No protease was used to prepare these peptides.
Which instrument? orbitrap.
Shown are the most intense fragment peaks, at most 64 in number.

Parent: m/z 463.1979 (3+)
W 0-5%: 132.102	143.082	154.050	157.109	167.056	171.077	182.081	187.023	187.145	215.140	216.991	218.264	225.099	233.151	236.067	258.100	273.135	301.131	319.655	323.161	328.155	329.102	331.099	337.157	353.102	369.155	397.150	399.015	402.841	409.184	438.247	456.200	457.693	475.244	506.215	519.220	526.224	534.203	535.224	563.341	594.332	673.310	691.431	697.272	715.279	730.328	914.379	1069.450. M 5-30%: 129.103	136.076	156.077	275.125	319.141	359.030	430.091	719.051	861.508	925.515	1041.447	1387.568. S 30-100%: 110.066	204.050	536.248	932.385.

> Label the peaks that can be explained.
182.08: y1 +Y | 319.14: y2 +H | 456.20: y3 +H | 715.28: y6 +GSD | 536.25: b4 | 673.31: b5 +H | 337.16: b5(2+) | 730.33: b6 +G | 409.18: b7(2+) +S | 932.39: b8 +D | 1069.45: b9 +H | 535.22: b9(2+) | 301.13: y2-H2O | 697.27: y6-H2O | 519.22: b4-NH3 | 328.16: b5-H2O(2+) | 914.38: b8-H2O | 457.69: b8-H2O(2+) | 526.22: b9-H2O(2+) | 1041.45: a9 | 397.15: internal DHGS | 136.08: imm(Y)

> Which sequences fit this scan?
1. RYTDHGSDHHY, probability 99%